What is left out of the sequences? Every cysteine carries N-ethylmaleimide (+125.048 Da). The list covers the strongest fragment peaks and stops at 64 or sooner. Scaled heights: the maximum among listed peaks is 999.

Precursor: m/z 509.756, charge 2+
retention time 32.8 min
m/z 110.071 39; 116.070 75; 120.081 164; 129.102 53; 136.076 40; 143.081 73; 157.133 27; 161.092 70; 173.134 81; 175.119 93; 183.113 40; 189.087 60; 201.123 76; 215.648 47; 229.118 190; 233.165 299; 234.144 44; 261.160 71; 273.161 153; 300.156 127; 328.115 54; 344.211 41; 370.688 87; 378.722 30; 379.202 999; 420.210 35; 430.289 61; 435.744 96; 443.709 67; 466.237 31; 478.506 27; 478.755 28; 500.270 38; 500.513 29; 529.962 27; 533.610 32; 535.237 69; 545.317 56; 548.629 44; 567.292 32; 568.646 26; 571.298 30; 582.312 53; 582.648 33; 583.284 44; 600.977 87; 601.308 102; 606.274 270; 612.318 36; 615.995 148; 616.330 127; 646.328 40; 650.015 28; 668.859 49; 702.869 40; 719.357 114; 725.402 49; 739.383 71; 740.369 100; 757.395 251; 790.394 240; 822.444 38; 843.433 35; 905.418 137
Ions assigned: y2 +SK at 234.144, y4 +AD at 420.210, y5 +D at 535.237, y6 +A at 606.274, y7 +L at 719.357, y8 +A at 790.394, y9 +D at 905.418, b2 +LD at 229.118, b3 +A at 300.156, y1-18 at 129.102, a2 at 201.123
Sequence: LDALADADSK (99%)
Modified residues: none; Theoretical neutral mass: 1017.4979 Da; Matched intensity: 23%; Cleavages seen: 7 of 9; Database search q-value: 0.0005; Neutral mass: 1017.497 Da

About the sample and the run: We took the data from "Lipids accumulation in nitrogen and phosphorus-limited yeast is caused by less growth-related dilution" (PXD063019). The study's record names Yarrowia lipolytica and Rhodotorula toruloides. The sample: strain: IFO0880; material: cells; method: label-free data-dependent acquisition, Orbitrap Fusion Lumos. Protease used: trypsin. Peptides were fragmented with HCD.